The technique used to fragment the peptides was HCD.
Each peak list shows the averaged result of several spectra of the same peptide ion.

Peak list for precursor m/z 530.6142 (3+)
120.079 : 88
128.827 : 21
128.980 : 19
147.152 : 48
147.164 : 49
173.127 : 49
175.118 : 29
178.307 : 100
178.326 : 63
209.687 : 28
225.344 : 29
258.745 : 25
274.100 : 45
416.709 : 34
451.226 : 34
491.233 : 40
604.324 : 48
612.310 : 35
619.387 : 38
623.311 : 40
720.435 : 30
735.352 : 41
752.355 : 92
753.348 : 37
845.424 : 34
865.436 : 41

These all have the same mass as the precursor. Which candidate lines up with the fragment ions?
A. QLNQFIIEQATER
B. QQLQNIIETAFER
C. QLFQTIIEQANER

Answer: B (QQLQNIIETAFER). Count of matched b and y ions: 2 for A, 6 for B and 1 for C.

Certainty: very high
Labelled peaks: 120.079: imm F, 175.118: y1, 451.226: y3, 612.310: b5, 623.311: y5, 752.355: y6, 753.348: y6 M+1, 865.436: y7